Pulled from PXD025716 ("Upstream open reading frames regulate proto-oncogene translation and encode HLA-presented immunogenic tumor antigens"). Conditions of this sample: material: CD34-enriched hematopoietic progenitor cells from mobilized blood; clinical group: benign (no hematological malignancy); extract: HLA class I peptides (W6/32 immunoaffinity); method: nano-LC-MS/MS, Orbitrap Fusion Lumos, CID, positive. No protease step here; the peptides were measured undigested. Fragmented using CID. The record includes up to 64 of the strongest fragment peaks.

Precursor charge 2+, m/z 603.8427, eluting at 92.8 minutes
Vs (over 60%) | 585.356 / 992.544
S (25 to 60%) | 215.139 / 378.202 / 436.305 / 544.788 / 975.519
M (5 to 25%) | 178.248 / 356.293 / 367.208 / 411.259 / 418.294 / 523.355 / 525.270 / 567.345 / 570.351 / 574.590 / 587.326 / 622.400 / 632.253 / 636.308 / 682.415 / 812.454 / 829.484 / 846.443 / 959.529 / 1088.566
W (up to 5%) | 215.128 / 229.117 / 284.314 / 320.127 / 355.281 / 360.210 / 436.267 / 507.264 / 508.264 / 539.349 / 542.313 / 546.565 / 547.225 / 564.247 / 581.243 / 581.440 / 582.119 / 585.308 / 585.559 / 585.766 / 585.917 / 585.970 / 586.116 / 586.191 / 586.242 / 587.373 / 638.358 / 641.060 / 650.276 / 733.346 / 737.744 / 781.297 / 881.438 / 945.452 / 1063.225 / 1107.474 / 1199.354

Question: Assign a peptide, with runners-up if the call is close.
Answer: IIVENLFYPV (0.99)

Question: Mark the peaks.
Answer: 992.54 (b8), 215.14 (y2), 975.52 (b8-NH3), 378.20 (y3), 829.48 (b7), 525.27 (y4), 812.45 (b7-NH3), 682.42 (b6), 881.44 (y7), 638.36 (y5)